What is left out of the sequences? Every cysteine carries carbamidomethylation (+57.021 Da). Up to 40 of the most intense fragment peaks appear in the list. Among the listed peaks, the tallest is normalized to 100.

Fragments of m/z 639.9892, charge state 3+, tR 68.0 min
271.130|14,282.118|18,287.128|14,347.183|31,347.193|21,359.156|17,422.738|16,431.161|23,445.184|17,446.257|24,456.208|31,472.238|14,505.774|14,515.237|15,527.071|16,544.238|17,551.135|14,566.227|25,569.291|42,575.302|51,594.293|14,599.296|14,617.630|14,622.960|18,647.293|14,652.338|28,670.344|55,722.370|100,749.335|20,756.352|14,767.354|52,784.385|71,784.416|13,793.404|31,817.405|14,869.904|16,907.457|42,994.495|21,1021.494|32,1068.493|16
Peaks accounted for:
mz,ion
722.370,y6
784.385,b7
670.344,b6
767.354,b7-NH3
575.302,y5
569.291,b5
907.457,y8
1021.494,y9
793.404,y7
456.208,b4
652.338,b6-H2O
446.257,y4
347.193,y3
994.495,b9-NH3
359.156,b3
Best hit: KDDPLTNLNNAFEVAEK
Reliability: favoured
Close rivals: KDDPITNLNNAFEVAEK [outside chance]
The sequence fits with Ile and with Leu.
Measured neutral mass: 1916.946 Da

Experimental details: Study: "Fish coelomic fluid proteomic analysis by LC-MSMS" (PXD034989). Protein digestion was performed with trypsin. Mass spectrometer: timsTOF Pro.